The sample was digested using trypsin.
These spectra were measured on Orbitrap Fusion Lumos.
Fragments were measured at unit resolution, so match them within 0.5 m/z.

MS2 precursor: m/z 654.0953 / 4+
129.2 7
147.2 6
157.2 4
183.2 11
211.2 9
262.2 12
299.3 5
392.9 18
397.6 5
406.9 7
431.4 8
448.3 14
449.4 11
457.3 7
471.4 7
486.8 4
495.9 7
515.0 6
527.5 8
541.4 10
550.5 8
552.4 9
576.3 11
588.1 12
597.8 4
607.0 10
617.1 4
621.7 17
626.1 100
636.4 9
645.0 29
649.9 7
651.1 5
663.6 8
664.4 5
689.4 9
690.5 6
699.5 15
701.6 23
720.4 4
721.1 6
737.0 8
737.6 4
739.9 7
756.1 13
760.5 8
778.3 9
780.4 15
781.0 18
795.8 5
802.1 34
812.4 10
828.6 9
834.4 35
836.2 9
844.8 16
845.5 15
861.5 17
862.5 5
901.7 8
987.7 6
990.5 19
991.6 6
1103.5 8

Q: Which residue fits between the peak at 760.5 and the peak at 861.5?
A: The gap comes to 101.0. The residue that fits is threonine (T), residue mass 101.0.

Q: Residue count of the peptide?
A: Its length is 25 residues.

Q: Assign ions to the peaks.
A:
147.2  y1
262.2  y2
448.3  y4
576.3  y5
689.4  y6
760.5  y7
861.5  y8
431.4  y8(2+)
990.5  y9
495.9  y9(2+)
1103.5  y10
552.4  y10(2+)
588.1  y11(2+)
645.0  y12(2+)
737.0  y14(2+)
780.4  y15(2+)
844.8  y16(2+)
901.7  y17(2+)
987.7  y19(2+)
778.3  y22(3+)
802.1  y23(3+)
834.4  y24(3+)
211.2  b2
812.4  b8
406.9  b8(2+)
607.0  b12(2+)
663.6  b13(2+)
720.4  b14(2+)
756.1  b15(2+)
129.2  y1-H2O
836.2  y16-H2O(2+)
183.2  a2
701.6  y13(2+) or y20(3+)
690.5  y6 M+1
862.5  y8 M+1
991.6  y9 M+1

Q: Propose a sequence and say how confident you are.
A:
- LPADDKTAIESALNALETALKGEDK [99%]

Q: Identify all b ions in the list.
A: b2, b8, b12, b13, b14 and b15.

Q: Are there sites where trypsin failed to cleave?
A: The peptide has 2, after K6 and K21.